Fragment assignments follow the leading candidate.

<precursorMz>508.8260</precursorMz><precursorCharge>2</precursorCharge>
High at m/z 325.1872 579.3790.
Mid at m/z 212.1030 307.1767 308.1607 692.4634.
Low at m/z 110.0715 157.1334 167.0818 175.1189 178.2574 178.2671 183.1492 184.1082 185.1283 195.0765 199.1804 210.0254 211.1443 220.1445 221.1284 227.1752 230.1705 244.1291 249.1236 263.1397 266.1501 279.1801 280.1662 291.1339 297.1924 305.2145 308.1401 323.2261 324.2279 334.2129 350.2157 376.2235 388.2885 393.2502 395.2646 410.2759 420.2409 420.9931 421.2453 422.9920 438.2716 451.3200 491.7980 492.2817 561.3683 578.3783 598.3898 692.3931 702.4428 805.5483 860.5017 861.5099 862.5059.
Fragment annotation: 157.1334 = internal IA-CO, 183.1492 = internal PL-CO, 184.1082 = a2, 185.1283 = internal IA, 195.0765 = b2-NH3, 199.1804 = internal LI-CO, 211.1443 = internal PL, 212.1030 = b2, 227.1752 = internal LI, 297.1924 = a3, 305.2145 = tag ion, 307.1767 = b3-H2O, 308.1607 = b3-NH3, 324.2279 = internal PLI, 325.1872 = b3, 395.2646 = internal PLIA, 410.2759 = a4, 421.2453 = b4-NH3, 438.2716 = b4, 451.3200 = y1, 492.2817 = b5-NH3, 561.3683 = y3-H2O, 579.3790 = y3, 692.4634 = y4, 805.5483 = y5
Suggested sequence: NPLIAGK(+304.21) - 0.90
Mods: a TMTpro tag on K7
Mass error: +2.3 ppm
Share of listed intensity explained: 82%
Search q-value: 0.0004
Measured neutral mass: 1015.637 Da
Order not fixed by the main ion series: N1-P2, A5-G6

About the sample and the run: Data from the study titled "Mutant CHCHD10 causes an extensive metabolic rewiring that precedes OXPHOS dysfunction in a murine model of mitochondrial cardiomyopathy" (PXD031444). Species sampled: Mus musculus. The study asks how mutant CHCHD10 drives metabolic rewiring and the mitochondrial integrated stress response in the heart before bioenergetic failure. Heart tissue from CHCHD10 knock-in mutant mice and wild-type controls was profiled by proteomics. Sample details: material: heart. The digesting enzyme was trypsin. Instrument used: Orbitrap Fusion Lumos. Fragmentation used: HCD.